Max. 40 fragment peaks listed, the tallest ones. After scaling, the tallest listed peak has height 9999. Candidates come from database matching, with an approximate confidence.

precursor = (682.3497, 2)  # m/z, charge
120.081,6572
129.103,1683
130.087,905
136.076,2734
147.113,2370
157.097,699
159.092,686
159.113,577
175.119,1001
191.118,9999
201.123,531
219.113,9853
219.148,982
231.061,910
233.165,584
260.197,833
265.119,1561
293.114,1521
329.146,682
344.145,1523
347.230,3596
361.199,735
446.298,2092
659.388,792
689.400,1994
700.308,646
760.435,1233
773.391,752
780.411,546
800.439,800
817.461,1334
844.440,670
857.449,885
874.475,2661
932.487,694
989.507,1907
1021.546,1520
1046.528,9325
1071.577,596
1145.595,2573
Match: AFVGGDQGWVSLK, 90%
Theoretical neutral mass: 1362.6932 Da; Cleavages seen: 10 of 12; Observed mass: 1362.685 Da; Residues the ladder does not order: A1-F2, G8-W9
Identified fragments:
a2 191.12
b2 219.11
y10 1046.53
F immonium 120.08
y3 347.23
y11 1145.60
y1 147.11
y4 446.30
y6 689.40
y9 989.51
y1-H2O 129.10
y7 817.46
y1-NH3 130.09
y2 260.20
y7-NH3 800.44
int(VG) 157.10
y8 932.49
W immonium 159.09
int(VGGD) 329.15
int(SL) 201.12

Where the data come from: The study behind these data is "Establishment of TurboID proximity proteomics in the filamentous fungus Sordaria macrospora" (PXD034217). The sample material stems from Sordaria macrospora. Sample conditions: material: mycelium; medium: Sordaria Westergaard's medium with 50 nM biotin and 40 mg/L arginine; time: 4 days growth; treatment: biotin boost 10 µM, 30 min; extract: biotin affinity purification (Strep-Tactin). Proteins were cut into peptides with trypsin. What were the spectra measured on? Q Exactive HF. Multiply charged fragments may be listed at their singly charged m/z, since the data were charge-deconvoluted.